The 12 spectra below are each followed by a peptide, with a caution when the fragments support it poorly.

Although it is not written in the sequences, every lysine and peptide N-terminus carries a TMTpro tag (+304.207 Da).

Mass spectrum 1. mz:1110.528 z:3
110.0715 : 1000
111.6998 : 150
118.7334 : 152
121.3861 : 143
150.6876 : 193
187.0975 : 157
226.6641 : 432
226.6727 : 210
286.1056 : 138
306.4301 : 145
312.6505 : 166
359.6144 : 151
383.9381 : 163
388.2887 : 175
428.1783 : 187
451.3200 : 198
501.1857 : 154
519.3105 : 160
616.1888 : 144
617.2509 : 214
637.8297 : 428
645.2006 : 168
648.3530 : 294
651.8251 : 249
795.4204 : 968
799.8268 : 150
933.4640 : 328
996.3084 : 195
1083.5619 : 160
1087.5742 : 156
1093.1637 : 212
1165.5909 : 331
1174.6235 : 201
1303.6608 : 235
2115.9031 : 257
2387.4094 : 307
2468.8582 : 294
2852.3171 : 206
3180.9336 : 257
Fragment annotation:
| m/z | ion |
|---|---|
| 933.46 | y9 |
| 1303.66 | y12 |
| 519.31 | b2 |
| 648.35 | b3 |
| 795.42 | b4 |
| 1165.59 | b8 |
| 651.83 | b9++ |
| 110.07 | H immonium |
Putative peptide: VDEFPLCGHMVSDEYEQLSSEALEAAR
Chance of being right: 90%
Chemical formula: C137[13C]7H222N34[15N]2O50S2; Matched intensity: 36%; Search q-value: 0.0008; Observed mass: 3328.562 Da

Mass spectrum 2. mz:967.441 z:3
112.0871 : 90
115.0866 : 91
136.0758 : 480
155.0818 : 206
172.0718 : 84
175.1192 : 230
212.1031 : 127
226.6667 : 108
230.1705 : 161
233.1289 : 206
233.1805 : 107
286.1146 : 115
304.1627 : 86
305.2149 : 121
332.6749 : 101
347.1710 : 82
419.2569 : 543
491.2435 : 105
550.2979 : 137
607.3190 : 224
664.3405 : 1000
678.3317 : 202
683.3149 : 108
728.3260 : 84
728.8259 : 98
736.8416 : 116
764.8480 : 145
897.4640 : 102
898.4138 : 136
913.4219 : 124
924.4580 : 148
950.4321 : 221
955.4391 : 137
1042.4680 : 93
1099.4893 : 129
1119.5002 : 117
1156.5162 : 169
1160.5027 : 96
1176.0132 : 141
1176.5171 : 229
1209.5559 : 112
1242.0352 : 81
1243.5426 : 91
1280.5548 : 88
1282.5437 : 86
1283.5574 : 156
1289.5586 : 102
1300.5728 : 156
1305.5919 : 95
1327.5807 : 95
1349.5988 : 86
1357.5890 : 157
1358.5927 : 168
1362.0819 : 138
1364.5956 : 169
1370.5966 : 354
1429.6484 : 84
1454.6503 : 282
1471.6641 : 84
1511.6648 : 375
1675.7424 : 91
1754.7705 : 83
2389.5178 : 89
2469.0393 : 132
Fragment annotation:
| m/z | ion |
|---|---|
| 1471.66 | y16 |
| 764.85 | y17++ |
| 1176.01 | y26++ |
| 419.26 | b1 |
| 550.30 | b2 |
| 607.32 | b3 |
| 664.34 | b4 |
| 924.46 | b6 |
| 1209.56 | b10 |
| 1429.65 | b12 |
| 678.33 | y6-NH3 |
| 898.41 | y8-NH3 |
| 955.44 | y9-NH3 |
| 1042.47 | y10-NH3 |
| 1099.49 | y11-NH3 |
| 1156.52 | y12-NH3 |
| 1243.54 | y13-NH3 |
| 1300.57 | y14-NH3 |
| 1357.59 | y15-NH3 |
| 1454.65 | y16-NH3 |
| 1511.66 | y17-NH3 |
| 155.08 | int(GP) |
| 172.07 | int(GN) |
| 212.10 | int(GGP) |
| 286.11 | int(GGGN) |
| 112.09 | R-NH3 immonium |
| 136.08 | Y immonium |
| 305.21 | cleaved tag |
| 1176.52 | y26++ 13C |
| 1358.59 | y15-NH3 13C |
Putative peptide: NMGGPYGGGNYGPGGSGGSGGYGGRSRY
Chance of being right: 90%
Chemical formula: C116[13C]7H179N37[15N]2O41S; Matched intensity: 60%; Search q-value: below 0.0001; Observed mass: 2899.301 Da

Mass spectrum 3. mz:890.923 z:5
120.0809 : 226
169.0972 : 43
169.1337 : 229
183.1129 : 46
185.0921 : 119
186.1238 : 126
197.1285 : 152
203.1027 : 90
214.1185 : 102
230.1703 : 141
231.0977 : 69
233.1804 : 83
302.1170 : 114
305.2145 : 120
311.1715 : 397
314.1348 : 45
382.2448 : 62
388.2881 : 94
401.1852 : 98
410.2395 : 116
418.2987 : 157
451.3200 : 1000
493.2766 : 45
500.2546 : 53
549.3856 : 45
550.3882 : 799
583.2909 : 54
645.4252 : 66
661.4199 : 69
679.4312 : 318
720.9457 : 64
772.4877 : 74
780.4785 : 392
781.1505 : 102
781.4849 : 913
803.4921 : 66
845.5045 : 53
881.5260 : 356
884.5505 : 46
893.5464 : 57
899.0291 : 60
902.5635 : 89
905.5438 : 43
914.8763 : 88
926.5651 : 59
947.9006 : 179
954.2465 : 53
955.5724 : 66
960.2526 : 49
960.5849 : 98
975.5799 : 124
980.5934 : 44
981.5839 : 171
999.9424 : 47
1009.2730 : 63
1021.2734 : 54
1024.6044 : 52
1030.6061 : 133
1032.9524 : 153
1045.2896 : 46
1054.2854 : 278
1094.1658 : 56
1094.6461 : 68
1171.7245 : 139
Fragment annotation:
| m/z | ion |
|---|---|
| 451.32 | y1 |
| 550.39 | y2 |
| 679.43 | y3 |
| 780.48 | y4 |
| 881.53 | y5 |
| 980.59 | y6 |
| 1094.65 | y7 |
| 418.30 | b1 |
| 645.43 | b4 |
| 803.49 | b6 |
| 902.56 | b7 |
| 899.03 | b16++ |
| 955.57 | b17++ |
| 1171.72 | b18++ |
| 781.48 | b18+++ |
| 914.88 | b22+++ |
| 947.90 | b23+++ |
| 981.58 | b24+++ |
| 1030.61 | b25+++ |
| 1054.29 | b26+++ |
| 661.42 | y3-H2O |
| 884.55 | b7-H2O |
| 169.10 | int(AP) |
| 169.13 | int(VP-CO) |
| 185.09 | int(TT-H2O) |
| 186.12 | int(VN-CO) |
| 197.13 | int(VP) |
| 203.10 | int(TT) |
| 214.12 | int(VN) |
| 231.10 | int(ET) |
| 302.12 | int(PGM[+15.9949]) |
| 311.17 | int(PVN) |
| 401.19 | int(PGM[+15.9949]V) |
| 410.24 | int(PVNV) |
| 500.25 | int(PGM[+15.9949]VV) |
| 120.08 | F immonium |
| 305.21 | cleaved tag |
Putative peptide: IGGIGTVPVGRVETGVLKPGM[+15.9949]VVTFAPVNVTTEVK
Chance of being right: 99%
Chemical formula: C183[13C]21H344N44[15N]6O56S; Matched intensity: 80%; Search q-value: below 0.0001; Observed mass: 4449.579 Da

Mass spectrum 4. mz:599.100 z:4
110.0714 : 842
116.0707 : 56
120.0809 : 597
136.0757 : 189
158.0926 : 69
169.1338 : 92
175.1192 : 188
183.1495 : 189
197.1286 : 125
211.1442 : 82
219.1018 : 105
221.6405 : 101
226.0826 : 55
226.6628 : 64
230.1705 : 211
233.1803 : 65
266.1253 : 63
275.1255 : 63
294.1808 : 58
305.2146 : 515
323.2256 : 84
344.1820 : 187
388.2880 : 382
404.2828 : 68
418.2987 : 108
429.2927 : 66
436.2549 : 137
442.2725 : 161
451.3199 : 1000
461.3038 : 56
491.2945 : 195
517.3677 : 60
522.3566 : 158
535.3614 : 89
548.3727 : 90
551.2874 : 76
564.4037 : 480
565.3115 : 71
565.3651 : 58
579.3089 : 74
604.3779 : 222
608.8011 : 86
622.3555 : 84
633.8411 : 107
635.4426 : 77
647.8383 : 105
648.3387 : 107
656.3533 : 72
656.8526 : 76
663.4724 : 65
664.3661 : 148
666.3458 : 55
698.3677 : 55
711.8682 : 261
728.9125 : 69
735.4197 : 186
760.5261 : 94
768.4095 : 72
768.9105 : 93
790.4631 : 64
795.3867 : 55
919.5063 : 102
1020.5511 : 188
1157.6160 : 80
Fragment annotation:
| m/z | ion |
|---|---|
| 451.32 | y1 |
| 666.35 | b3 |
| 795.39 | b4 |
| 648.34 | b3-H2O |
| 120.08 | F immonium |
| 305.21 | cleaved tag |
Putative peptide: TEMENEFVLIKK
Chance of being right: 55%
Observed mass: 2392.371 Da

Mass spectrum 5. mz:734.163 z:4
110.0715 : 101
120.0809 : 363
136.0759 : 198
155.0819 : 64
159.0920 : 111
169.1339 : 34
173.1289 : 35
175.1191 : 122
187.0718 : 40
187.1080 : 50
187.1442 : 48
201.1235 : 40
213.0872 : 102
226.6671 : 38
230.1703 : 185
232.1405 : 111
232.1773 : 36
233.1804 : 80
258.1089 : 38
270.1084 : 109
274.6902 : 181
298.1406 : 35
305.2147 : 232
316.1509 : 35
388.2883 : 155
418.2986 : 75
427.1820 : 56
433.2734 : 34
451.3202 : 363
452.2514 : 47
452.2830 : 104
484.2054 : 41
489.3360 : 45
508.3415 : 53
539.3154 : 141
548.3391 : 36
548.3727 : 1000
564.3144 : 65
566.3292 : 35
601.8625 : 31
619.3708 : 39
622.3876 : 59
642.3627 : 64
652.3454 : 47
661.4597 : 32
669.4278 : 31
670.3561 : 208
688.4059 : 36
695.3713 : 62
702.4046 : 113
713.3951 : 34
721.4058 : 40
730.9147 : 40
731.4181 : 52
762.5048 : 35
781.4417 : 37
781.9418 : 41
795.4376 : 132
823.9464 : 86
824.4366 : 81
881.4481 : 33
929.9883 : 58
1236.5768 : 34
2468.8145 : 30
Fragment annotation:
| m/z | ion |
|---|---|
| 451.32 | y1 |
| 548.37 | y2 |
| 274.69 | y2++ |
| 661.46 | y3 |
| 762.50 | y4 |
| 452.28 | b1 |
| 539.32 | b2 |
| 670.36 | b3 |
| 824.44 | b5 |
| 702.40 | b7++ |
| 730.91 | b8++ |
| 795.44 | b9++ |
| 823.95 | b10++ |
| 929.99 | b12++ |
| 652.35 | b3-H2O |
| 642.36 | a3 |
| 155.08 | int(PG) |
| 173.13 | int(VT-CO) |
| 187.07 | int(GE) |
| 201.12 | int(VT) |
| 213.09 | int(PD) |
| 270.11 | int(GPD) |
| 298.14 | int(DVT-H2O) |
| 316.15 | int(DVT) |
| 427.18 | int(PDVD) |
| 619.37 | int(KGE) |
| 120.08 | F immonium |
| 305.21 | cleaved tag |
| 731.42 | b8++ 13C |
Putative peptide: FSMPGFKGEGPDVDVTLPK
Chance of being right: 99%
Chemical formula: C116[13C]21H216N24[15N]6O37S; Matched intensity: 64%; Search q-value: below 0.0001; Observed mass: 2932.623 Da

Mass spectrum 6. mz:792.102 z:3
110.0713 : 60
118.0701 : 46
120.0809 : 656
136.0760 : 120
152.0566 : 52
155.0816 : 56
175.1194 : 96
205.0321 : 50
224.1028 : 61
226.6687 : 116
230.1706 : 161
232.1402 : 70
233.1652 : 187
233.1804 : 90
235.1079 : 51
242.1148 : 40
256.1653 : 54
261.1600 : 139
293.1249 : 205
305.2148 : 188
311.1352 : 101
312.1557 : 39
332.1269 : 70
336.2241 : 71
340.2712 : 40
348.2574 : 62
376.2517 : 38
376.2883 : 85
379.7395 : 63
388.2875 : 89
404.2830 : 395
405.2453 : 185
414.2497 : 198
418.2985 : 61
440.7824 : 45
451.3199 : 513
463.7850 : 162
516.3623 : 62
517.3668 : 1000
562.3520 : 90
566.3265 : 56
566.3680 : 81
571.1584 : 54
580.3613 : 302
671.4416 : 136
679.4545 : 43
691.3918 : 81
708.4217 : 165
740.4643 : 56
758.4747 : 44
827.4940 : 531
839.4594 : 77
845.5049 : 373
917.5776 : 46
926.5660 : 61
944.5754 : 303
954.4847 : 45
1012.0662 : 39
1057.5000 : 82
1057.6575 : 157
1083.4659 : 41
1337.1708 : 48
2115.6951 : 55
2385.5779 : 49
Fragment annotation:
| m/z | ion |
|---|---|
| 451.32 | y1 |
| 580.36 | y2 |
| 708.42 | y3 |
| 839.46 | y4 |
| 954.48 | y5 |
| 1057.50 | y6 |
| 404.28 | b1 |
| 517.37 | b2 |
| 671.44 | b4 |
| 758.47 | b5 |
| 845.50 | b6 |
| 944.58 | b7 |
| 1057.66 | b8 |
| 562.35 | y2-H2O |
| 691.39 | y3-NH3 |
| 740.46 | b5-H2O |
| 827.49 | b6-H2O |
| 926.57 | b7-H2O |
| 376.29 | a1 |
| 155.08 | int(PG) |
| 224.10 | int(PGS-H2O) |
| 233.17 | int(LF-CO) |
| 242.11 | int(PGS) |
| 261.16 | int(LF) |
| 332.13 | int(LCD) |
| 120.08 | F immonium |
| 305.21 | cleaved tag |
Putative peptide: VLPGSSVLFLCDMQEK
Chance of being right: 99%
Chemical formula: C94[13C]14H178N20[15N]4O30S2; Matched intensity: 67%; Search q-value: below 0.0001; Observed mass: 2373.284 Da

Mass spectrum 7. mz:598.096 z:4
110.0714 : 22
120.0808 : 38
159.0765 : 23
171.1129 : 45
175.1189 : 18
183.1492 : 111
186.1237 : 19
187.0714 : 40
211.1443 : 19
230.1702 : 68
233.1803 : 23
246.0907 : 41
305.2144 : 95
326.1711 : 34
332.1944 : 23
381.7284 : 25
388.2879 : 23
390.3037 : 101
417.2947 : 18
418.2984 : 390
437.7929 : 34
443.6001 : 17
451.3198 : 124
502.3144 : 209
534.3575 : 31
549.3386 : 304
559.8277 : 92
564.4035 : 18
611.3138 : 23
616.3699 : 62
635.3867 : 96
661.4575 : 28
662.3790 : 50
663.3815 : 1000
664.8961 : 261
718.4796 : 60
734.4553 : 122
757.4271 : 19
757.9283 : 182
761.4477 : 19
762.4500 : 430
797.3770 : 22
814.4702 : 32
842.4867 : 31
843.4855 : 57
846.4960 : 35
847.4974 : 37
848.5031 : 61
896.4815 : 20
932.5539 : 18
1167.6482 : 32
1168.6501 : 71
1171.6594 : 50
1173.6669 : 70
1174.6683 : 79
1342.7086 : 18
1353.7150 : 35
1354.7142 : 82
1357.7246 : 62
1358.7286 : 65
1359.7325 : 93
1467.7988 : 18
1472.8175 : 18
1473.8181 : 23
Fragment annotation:
| m/z | ion |
|---|---|
| 451.32 | y1 |
| 564.40 | y2 |
| 661.46 | y3 |
| 718.48 | y4 |
| 437.79 | y5++ |
| 502.31 | y6++ |
| 559.83 | y7++ |
| 616.37 | y8++ |
| 664.90 | y9++ |
| 443.60 | y9+++ |
| 757.93 | y11++ |
| 814.47 | y12++ |
| 418.30 | b1 |
| 549.34 | b2 |
| 663.38 | b3 |
| 762.45 | b4 |
| 932.55 | b6 |
| 390.30 | a1 |
| 635.39 | a3 |
| 734.46 | a4 |
| 159.08 | int(GE-CO) |
| 171.11 | int(IG) |
| 183.15 | int(PI-CO) |
| 187.07 | int(GE) |
| 211.14 | int(PI) |
| 246.09 | int(MN) |
| 326.17 | int(PID) |
| 611.31 | int(PIDER) |
| 305.21 | cleaved tag |
Putative peptide: IMNVIGEPIDERGPIK
Chance of being right: 99%
Chemical formula: C94[13C]14H183N23[15N]4O30S; Matched intensity: 75%; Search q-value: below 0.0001; Observed mass: 2388.355 Da

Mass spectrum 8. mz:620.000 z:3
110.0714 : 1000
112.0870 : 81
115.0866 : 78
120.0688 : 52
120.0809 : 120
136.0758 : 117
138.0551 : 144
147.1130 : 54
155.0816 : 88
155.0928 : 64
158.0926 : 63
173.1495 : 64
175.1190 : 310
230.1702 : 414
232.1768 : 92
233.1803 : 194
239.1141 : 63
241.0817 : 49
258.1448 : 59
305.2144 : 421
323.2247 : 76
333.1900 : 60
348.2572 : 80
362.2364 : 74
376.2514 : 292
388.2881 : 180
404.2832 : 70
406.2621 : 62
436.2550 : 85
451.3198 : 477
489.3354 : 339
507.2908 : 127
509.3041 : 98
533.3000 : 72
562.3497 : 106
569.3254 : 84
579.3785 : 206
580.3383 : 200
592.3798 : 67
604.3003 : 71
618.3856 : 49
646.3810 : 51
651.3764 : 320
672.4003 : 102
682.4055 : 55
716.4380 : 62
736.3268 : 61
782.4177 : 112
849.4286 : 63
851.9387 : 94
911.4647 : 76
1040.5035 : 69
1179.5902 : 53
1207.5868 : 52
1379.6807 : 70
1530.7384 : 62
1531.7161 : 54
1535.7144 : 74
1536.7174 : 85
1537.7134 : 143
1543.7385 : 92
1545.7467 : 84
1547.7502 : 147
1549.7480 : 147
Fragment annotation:
| m/z | ion |
|---|---|
| 451.32 | y1 |
| 404.28 | b1 |
| 1207.59 | b7 |
| 604.30 | b7++ |
| 562.35 | y2-H2O |
| 672.40 | b3-NH3 |
| 112.09 | R-NH3 immonium |
| 305.21 | cleaved tag |
Putative peptide: VREMEEEAEK
Chance of being right: 70%
Observed mass: 1856.978 Da

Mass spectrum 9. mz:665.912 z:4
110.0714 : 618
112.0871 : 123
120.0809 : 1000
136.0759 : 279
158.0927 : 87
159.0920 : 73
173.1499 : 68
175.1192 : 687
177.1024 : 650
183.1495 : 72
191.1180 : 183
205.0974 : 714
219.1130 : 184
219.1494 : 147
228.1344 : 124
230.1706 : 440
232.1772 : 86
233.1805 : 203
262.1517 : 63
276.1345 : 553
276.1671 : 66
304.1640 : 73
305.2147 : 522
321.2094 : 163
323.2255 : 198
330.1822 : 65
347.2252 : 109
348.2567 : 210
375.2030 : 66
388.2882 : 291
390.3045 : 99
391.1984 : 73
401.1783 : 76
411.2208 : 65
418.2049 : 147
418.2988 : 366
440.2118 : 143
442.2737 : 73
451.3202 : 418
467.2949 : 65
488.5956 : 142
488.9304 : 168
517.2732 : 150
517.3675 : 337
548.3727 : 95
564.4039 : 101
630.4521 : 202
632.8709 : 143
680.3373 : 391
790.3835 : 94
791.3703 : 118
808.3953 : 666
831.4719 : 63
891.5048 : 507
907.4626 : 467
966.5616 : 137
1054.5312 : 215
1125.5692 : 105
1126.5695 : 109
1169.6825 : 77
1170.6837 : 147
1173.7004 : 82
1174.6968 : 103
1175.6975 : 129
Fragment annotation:
| m/z | ion |
|---|---|
| 175.12 | y1 |
| 966.56 | y13++ |
| 418.30 | b1 |
| 517.37 | b2 |
| 630.45 | b3 |
| 158.09 | y1-NH3 |
| 390.30 | a1 |
| 112.09 | R-NH3 immonium |
| 120.08 | F immonium |
| 305.21 | cleaved tag |
Putative peptide: LVLVGDGGTGKTTFVKR
Chance of being right: 90%
Chemical formula: C102[13C]21H209N25[15N]6O32; Matched intensity: 25%; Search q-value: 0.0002; Observed mass: 2659.619 Da

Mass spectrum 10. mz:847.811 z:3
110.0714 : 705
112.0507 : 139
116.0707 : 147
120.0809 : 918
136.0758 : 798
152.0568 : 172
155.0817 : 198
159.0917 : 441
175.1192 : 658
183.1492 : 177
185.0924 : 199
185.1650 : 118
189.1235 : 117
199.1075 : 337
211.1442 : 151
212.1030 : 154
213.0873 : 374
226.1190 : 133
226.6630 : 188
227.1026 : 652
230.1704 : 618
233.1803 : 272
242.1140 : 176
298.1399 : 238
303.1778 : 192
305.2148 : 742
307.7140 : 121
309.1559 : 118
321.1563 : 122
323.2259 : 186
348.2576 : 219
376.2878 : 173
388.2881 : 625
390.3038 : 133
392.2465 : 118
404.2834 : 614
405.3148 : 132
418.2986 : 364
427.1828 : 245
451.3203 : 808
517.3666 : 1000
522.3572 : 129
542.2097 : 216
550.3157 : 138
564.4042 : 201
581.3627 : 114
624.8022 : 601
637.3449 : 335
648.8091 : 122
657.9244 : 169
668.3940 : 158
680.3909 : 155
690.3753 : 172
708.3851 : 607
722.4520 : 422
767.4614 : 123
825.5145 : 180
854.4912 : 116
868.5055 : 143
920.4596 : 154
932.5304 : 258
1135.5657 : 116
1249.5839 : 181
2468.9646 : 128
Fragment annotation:
| m/z | ion |
|---|---|
| 189.12 | y2 |
| 404.28 | b1 |
| 517.37 | b2 |
| 825.51 | b5 |
| 722.45 | b7++ |
| 868.51 | b9++ |
| 376.29 | a1 |
| 309.16 | int(PPN) |
| 136.08 | Y immonium |
| 159.09 | W immonium |
| 305.21 | cleaved tag |
Putative peptide: VLPPNWKYESSTASALVA
Chance of being right: 90%
Chemical formula: C105[13C]14H187N23[15N]4O33; Matched intensity: 25%; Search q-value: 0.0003; Observed mass: 2540.411 Da

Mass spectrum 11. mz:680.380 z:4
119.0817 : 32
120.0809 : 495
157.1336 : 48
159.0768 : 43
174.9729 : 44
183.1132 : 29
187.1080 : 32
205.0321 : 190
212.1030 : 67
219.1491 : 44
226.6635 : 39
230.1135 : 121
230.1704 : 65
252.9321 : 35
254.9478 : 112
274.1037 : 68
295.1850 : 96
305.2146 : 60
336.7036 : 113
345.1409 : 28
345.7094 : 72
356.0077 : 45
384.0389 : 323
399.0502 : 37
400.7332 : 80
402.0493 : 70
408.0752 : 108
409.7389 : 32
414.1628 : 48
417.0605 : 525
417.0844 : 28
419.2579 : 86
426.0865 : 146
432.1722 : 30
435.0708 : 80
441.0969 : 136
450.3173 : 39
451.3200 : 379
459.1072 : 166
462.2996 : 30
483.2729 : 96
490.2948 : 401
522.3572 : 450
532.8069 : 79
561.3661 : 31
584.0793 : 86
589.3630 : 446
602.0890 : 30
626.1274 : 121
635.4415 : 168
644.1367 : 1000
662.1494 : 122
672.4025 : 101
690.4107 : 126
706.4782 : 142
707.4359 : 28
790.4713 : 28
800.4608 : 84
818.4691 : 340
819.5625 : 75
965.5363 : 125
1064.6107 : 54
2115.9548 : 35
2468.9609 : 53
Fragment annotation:
| m/z | ion |
|---|---|
| 451.32 | y1 |
| 522.36 | y2 |
| 635.44 | y3 |
| 706.48 | y4 |
| 819.56 | y5 |
| 419.26 | b1 |
| 490.29 | b2 |
| 589.36 | b3 |
| 690.41 | b4 |
| 818.47 | b5 |
| 965.54 | b6 |
| 1064.61 | b7 |
| 672.40 | b4-H2O |
| 800.46 | b5-H2O |
| 462.30 | a2 |
| 561.37 | a3 |
| 790.47 | a5 |
| 159.08 | int(SA) |
| 187.11 | int(VS) |
| 212.10 | int(TQ-H2O) |
| 230.11 | int(TQ) |
| 274.10 | int(SAD) |
| 345.14 | int(ASAD) |
| 120.08 | F immonium |
| 305.21 | cleaved tag |
Putative peptide: NAVTQFVSSMSASADVLALAK
Chance of being right: 99%
Chemical formula: C107[13C]14H202N26[15N]4O37S; Matched intensity: 47%; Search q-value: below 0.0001; Observed mass: 2717.491 Da

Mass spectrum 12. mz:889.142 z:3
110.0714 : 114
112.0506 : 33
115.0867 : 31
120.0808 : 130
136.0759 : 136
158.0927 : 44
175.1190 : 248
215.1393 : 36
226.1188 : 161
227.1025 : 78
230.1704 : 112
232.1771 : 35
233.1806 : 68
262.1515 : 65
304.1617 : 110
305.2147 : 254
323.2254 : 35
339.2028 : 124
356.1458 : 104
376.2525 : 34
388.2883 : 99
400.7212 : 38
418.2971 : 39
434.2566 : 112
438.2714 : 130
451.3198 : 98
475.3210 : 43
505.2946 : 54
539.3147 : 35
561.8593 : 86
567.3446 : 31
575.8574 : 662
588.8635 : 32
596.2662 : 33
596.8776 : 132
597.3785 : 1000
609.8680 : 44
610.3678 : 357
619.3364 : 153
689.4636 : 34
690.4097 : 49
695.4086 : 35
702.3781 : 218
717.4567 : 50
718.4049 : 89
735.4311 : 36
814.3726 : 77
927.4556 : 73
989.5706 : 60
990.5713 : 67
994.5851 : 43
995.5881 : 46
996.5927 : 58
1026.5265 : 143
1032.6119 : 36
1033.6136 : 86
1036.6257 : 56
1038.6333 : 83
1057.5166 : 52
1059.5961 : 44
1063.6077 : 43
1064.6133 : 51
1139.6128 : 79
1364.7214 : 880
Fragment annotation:
| m/z | ion |
|---|---|
| 175.12 | y1 |
| 304.16 | y2 |
| 596.27 | y4 |
| 814.37 | y6 |
| 927.46 | y7 |
| 1026.53 | y8 |
| 1139.61 | y9 |
| 1364.72 | y11 |
| 434.26 | b1 |
| 505.29 | b2 |
| 619.34 | b3 |
| 158.09 | y1-NH3 |
| 702.38 | b4-CH4SO |
| 339.20 | int(PQI) |
| 438.27 | int(PQIV) |
| 120.08 | F immonium |
| 136.08 | Y immonium |
| 305.21 | cleaved tag |
Putative peptide: EANM[+15.9949]KCPQIVIAFYEER
Chance of being right: 99%
Chemical formula: C106[13C]14H191N25[15N]4O34S2; Matched intensity: 39%; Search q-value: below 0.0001; Observed mass: 2664.404 Da

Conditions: Sample organism: Homo sapiens. Sample conditions: strain: LNCaP; material: nuclear lysate. Digestion enzyme: trypsin. MS/MS on Orbitrap Exploris 480, fragmentation by HCD.